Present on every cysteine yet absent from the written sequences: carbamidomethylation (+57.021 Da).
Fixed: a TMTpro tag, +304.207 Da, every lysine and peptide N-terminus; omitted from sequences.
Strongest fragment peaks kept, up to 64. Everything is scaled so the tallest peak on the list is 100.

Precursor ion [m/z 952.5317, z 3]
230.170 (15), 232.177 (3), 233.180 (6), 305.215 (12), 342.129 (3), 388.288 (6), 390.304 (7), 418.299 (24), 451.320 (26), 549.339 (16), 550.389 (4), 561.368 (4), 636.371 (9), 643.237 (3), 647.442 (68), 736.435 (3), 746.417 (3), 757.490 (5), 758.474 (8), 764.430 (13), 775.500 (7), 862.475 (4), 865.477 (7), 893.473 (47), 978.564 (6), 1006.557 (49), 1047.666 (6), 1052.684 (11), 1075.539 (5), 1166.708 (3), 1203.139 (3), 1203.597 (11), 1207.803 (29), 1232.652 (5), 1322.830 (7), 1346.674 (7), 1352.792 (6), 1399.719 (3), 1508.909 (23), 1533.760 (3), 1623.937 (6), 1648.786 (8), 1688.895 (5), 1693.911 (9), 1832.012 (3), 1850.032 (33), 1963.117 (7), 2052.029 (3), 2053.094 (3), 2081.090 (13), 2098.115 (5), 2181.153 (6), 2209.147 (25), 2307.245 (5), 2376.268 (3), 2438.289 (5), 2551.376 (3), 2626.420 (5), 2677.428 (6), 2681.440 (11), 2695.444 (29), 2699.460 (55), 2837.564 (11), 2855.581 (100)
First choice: LMSQELPEDWDKQPVK (confident)
Monoisotopic mass: 2854.5721 Da | Explained intensity: 74% | Species: Rattus norvegicus | Neutral mass: 2854.573 Da | Cleavage: one end was not made by the enzyme
Fragment annotation:
230.170 (15) (unknown), 232.177 (3) (unknown), 233.180 (6) (unknown), 305.215 (12) (intact tag), 342.129 (3) (int PED), 388.288 (6) (unknown), 390.304 (7) (a1), 418.299 (24) (b1), 451.320 (26) (y1), 549.339 (16) (b2), 550.389 (4) (y2), 561.368 (4) (int KQ), 636.371 (9) (b3), 643.237 (3) (int PEDWD), 647.442 (68) (y3), 736.435 (3) (a4), 746.417 (3) (b4-H2O), 757.490 (5) (y4-H2O), 758.474 (8) (y4-NH3), 764.430 (13) (b4), 775.500 (7) (y4), 862.475 (4) (int WDKQ), 865.477 (7) (a5), 893.473 (47) (b5), 978.564 (6) (a6), 1006.557 (49) (b6), 1047.666 (6) (unknown), 1052.684 (11) (unknown), 1075.539 (5) (int PEDWDK), 1166.708 (3) (unknown), 1203.139 (3) (b15^2), 1203.597 (11) (unknown), 1207.803 (29) (y5), 1232.652 (5) (b8), 1322.830 (7) (y6), 1346.674 (7) (unknown), 1352.792 (6) (unknown), 1399.719 (3) (unknown), 1508.909 (23) (y7), 1533.760 (3) (b10), 1623.937 (6) (y8), 1648.786 (8) (b11), 1688.895 (5) (unknown), 1693.911 (9) (unknown), 1832.012 (3) (y10-H2O), 1850.032 (33) (y10), 1963.117 (7) (y11), 2052.029 (3) (unknown), 2053.094 (3) (a12), 2081.090 (13) (b12), 2098.115 (5) (unknown), 2181.153 (6) (a13), 2209.147 (25) (b13), 2307.245 (5) (y14), 2376.268 (3) (unknown), 2438.289 (5) (y15), 2551.376 (3) (unknown), 2626.420 (5) (unknown), 2677.428 (6) (unknown), 2681.440 (11) (unknown), 2695.444 (29) (unknown), 2699.460 (55) (unknown), 2837.564 (11) (unknown), 2855.581 (100) (p)

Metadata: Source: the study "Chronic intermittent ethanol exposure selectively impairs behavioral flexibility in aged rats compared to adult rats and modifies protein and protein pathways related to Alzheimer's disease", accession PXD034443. The material is from Rattus norvegicus. Sample details: material: hippocampus; time: young adult (8 weeks old at start); tmt mix: ethanol gavage and water gavage rats; fraction: 4. The peptides result from digestion with trypsin. Instrument | Q Exactive HF.